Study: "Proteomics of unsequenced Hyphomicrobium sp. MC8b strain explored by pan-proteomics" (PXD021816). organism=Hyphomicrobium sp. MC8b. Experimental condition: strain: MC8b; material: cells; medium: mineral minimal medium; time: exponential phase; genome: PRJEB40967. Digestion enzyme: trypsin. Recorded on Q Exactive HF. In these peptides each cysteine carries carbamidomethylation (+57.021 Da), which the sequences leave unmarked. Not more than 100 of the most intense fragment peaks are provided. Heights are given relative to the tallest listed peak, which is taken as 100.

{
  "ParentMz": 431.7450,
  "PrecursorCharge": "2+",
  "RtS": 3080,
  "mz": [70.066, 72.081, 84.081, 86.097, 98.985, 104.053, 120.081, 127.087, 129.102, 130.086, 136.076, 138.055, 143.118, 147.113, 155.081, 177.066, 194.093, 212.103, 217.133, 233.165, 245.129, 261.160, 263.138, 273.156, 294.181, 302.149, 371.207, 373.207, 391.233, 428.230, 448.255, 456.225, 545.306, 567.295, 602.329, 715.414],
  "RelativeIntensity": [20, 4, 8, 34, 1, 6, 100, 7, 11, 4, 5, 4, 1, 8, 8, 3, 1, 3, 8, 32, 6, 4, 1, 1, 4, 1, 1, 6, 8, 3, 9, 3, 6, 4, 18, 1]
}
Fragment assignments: y1 (147.113); y2 (294.181); y3 (391.233); y4 (448.255); y5 (545.306); y5 2+ (273.156); y6 (602.329); y7 (715.414); b2 (261.160); y1-H2O (129.102); y1-NH3 (130.086); a2 (233.165); GP-CO internal (127.087); GP internal (155.081); GPG internal (212.103); PF-CO internal (217.133); PF internal (245.129); GPF internal (302.149); imm P (70.066); imm K-NH3 (84.081); imm L/I (86.097); imm F (120.081)
Peptide matches:
#1 FLGPGPFK 99%
Mods: none
Chemical formula: C44H63N9O9
Error: +0.7 ppm
Share of listed intensity explained: 88%
Bond coverage: 7 of 7
Stretches of unproven order: none